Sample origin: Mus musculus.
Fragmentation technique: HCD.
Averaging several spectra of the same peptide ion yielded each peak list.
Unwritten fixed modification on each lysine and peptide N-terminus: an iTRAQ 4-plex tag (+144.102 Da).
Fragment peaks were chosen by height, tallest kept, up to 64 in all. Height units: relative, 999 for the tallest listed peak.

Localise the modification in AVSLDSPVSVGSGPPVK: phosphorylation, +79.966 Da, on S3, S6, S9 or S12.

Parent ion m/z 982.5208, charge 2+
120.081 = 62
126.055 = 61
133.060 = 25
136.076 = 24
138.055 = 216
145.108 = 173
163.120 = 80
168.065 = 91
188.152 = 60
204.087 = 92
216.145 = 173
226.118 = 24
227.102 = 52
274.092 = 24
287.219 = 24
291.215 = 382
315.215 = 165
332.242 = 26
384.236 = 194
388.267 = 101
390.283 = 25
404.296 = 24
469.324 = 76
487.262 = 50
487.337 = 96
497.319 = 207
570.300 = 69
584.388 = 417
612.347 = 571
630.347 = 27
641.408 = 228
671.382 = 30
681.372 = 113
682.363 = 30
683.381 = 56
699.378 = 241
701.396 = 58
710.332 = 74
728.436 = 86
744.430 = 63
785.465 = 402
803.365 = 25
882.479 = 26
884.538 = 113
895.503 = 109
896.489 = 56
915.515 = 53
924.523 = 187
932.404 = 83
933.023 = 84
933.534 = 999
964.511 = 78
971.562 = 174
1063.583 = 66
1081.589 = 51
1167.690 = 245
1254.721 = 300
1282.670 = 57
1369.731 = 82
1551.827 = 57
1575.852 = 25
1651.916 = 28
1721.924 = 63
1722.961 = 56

The site of modification is S3; the peptide is AVS[Phospho]LDSPVSVGSGPPVK. The observation of b5 at 710.332, y12 at 1254.721 and y13 at 1369.731 is consistent with S3 and inconsistent with S6. Fits S3, not S9: y9 at 971.562, y11 at 1167.690 and y12 at 1254.721. With the modification on S3 there is a fit to y7 at 785.465, y11 at 1167.690 and y12 at 1254.721; with it on S12 there is not.

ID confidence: confident
Peak assignments: p-H3PO4²⁺ = 933.534, b5-H3PO4 = 612.347, y4 = 584.388, y7 = 785.465, y1 = 291.215, y12 = 1254.721, y11 = 1167.690, b6-H3PO4 = 699.378, y5 = 641.408, b4-H3PO4 = 497.319, b3-H3PO4 = 384.236, y9 = 971.562, b1 = 216.145, intact tag = 145.108, b2 = 315.215, y8 = 884.538, b8-H3PO4 = 895.503, y3 = 487.337, y6 = 728.436, y13 = 1369.731, y3-H2O = 469.324, b5 = 710.332, a1 = 188.152, y15-H3PO4 = 1551.827, b13-H3PO4 = 1282.670, b10-H3PO4 = 1081.589, b16-H3PO4 = 1575.852, y2 = 390.283, a2 = 287.219